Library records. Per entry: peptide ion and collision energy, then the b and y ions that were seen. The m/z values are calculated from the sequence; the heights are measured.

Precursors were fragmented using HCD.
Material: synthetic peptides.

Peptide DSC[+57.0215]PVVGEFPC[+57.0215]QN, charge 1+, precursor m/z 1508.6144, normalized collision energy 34
844.351 / 359 b8
665.271 / 2678 y5
658.286 / 486 b6
559.218 / 1093 b5
518.203 / 10000 y4
460.150 / 486 b4
421.150 / 1440 y3
363.097 / 1038 b3
261.119 / 1689 y2

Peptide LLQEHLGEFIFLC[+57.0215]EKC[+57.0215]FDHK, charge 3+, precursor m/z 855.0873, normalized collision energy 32
1383.618 / 1902 y10
1327.704 / 2527 b11
1236.550 / 3440 y9
1180.636 / 4434 b10
1169.043 / 1296 y18++
1140.545 / 3196 b18++
1123.466 / 4602 y8
1105.014 / 1627 y17++
1067.552 / 5254 b9
1040.493 / 4553 y16++
971.963 / 1980 y15++
963.435 / 3066 y7
920.484 / 3147 b8
915.421 / 2964 y14++
834.393 / 1746 y6
791.441 / 767 b7
734.420 / 3975 b6
706.298 / 2534 y5
692.313 / 1570 y10++
664.356 / 601 b11++
621.336 / 4026 b5
618.779 / 610 y9++
562.237 / 1616 y8++
534.280 / 1989 b9++
484.277 / 725 b4
417.700 / 466 y6++
399.199 / 543 y3
355.234 / 1622 b3
284.172 / 10000 y2
227.175 / 3071 b2
147.113 / 2395 y1

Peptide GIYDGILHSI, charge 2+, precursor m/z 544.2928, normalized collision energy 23
956.484 / 194 b9
917.473 / 10000 y8
869.452 / 347 b8
754.409 / 5059 y7
732.393 / 155 b7
639.382 / 4094 y6
619.309 / 384 b6
582.361 / 601 y5
515.782 / 168 y9++
506.225 / 216 b5
469.277 / 1912 y4
459.240 / 6030 y8++
449.203 / 921 b4
356.193 / 1414 y3
334.176 / 1019 b3
219.134 / 561 y2
171.113 / 3352 b2
132.102 / 322 y1
110.071 / 36 imm H

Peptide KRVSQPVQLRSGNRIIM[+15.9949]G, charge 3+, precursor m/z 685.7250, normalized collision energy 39
923.542 / 4825 b8
863.440 / 1012 y8
728.906 / 936 y13++
725.916 / 3366 b13++
680.380 / 1239 y12++
599.362 / 10000 b5
596.867 / 2144 b10++
471.304 / 1555 b4
462.275 / 2313 b8++
398.245 / 3810 b7++
348.711 / 7818 b6++
300.185 / 1247 b5++
285.203 / 3686 b2
223.075 / 2581 y2

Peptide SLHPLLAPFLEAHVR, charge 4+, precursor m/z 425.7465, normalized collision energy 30
968.531 / 247 y8
871.478 / 5493 y7
732.440 / 1807 b7
724.410 / 9951 y6
661.403 / 6519 b6
611.326 / 10000 y5
548.319 / 7769 b5
484.769 / 7109 y8++
482.283 / 5576 y4
476.266 / 237 b13+++
436.243 / 4067 y7++
435.235 / 881 b4
411.246 / 2367 y3
362.709 / 3250 y6++
338.182 / 6611 b3
331.205 / 294 b6++
323.515 / 8052 y8+++
306.167 / 643 y5++
274.663 / 248 b5++
274.187 / 1364 y2
241.645 / 980 y4++
206.127 / 698 y3++
175.119 / 1956 y1

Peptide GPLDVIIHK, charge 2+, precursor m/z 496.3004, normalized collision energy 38
837.519 / 2335 y7
724.435 / 4441 y6
609.408 / 1558 y5
510.340 / 1549 y4
482.261 / 536 b5
467.790 / 1111 y8++
397.256 / 2646 y3
383.193 / 1724 b4
284.172 / 8213 y2
268.166 / 1715 b3
155.081 / 10000 b2
147.113 / 4167 y1

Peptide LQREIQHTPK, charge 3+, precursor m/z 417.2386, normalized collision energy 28
768.436 / 3420 b6
640.378 / 4392 b5
568.812 / 10000 y9++
552.301 / 3220 b9++
527.294 / 4709 b4
503.775 / 3254 b8++
482.272 / 4402 y4
453.251 / 2184 b7++
244.166 / 6323 y2
147.113 / 5547 y1

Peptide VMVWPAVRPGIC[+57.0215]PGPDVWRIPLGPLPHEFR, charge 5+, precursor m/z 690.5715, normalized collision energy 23
1042.065 / 905 y18++
993.539 / 154 y17++
978.529 / 3623 y26+++
965.028 / 517 y16++
946.178 / 214 y25+++
922.499 / 243 y24+++
858.988 / 214 y14++
837.442 / 246 y22+++
809.454 / 233 y13++
798.426 / 175 y6
783.422 / 221 b7
748.390 / 354 y19+++
695.046 / 2090 y18+++
685.342 / 1230 y5
643.688 / 466 y16+++
613.317 / 227 b5
581.822 / 159 y10++
572.995 / 437 y14+++
516.264 / 3870 b4
476.754 / 333 y8++
448.243 / 322 y7++
355.866 / 60 y9+++
343.174 / 1089 y5++
330.185 / 7881 b3
322.187 / 333 y2
231.116 / 10000 b2
229.119 / 70 y5+++
226.119 / 59 y3++
175.119 / 117 y1

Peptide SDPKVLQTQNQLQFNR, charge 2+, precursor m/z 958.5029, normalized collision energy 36
1488.792 / 4009 y12
1389.723 / 10000 y11
1276.639 / 8433 y10
1148.581 / 8950 y9
1047.533 / 2952 y8
919.474 / 2781 y7
857.473 / 3489 y14++
805.432 / 1044 y6
677.373 / 1164 y5
564.289 / 2135 y4
527.282 / 3979 b5
436.230 / 2830 y3
428.214 / 1117 b4
289.162 / 1033 y2
175.119 / 2271 y1